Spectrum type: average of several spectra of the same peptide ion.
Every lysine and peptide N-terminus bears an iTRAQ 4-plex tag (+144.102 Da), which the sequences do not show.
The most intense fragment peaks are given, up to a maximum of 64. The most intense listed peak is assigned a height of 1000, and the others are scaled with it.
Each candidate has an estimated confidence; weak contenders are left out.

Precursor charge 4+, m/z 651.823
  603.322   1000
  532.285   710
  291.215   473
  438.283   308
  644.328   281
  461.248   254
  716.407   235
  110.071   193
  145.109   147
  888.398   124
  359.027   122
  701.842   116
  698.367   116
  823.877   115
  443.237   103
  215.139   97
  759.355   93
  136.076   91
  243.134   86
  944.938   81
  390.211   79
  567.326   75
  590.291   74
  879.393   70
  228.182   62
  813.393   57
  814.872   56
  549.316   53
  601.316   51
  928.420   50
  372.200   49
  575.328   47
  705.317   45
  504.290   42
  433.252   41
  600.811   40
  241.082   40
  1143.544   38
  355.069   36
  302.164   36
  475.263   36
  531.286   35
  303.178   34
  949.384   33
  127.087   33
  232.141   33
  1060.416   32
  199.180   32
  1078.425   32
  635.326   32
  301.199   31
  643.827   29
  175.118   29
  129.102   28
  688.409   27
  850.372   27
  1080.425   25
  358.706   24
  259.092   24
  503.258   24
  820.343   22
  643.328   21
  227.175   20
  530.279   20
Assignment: SASAAAILEEDDSKDDMEFK
How sure: near certain
Not ruled out: none close
Modified residues: only the fixed ones
Chemical formula: C102[13C]9H178N25[15N]3O41S
Theoretical neutral mass: 2603.2638 Da
Bonds covered: 19 of 19
Annotated peaks:
  145.109 intact tag
  199.180 internal IL-CO
  215.139 internal LE-CO
  227.175 internal IL
  232.141 b1
  241.082 internal EE-H2O
  243.134 internal LE
  259.092 internal EE
  291.215 y1
  303.178 b2
  372.200 b3-H2O
  390.211 b3
  433.252 a4
  438.283 y2
  443.237 b4-H2O
  461.248 b4
  475.263 internal DSK
  503.258 internal KDD
  504.290 a5
  532.285 b5
  549.316 y3-H2O
  567.326 y3
  575.328 a6
  590.291 internal DDSK
  600.811 y7(2+)
  601.316 y7(2+) isotope
  603.322 b6
  635.326 y8-H2O(2+)
  644.328 y8(2+)
  688.409 a7
  698.367 y4
  701.842 y9(2+)
  716.407 b7
  759.355 y10(2+)
  813.393 y5
  814.872 y11-H2O(2+)
  823.877 y11(2+)
  879.393 y12-H2O(2+)
  888.398 y12(2+)
  928.420 y6
  944.938 y13(2+)

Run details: Species: Plasmodium falciparum. Peptides were fragmented with HCD.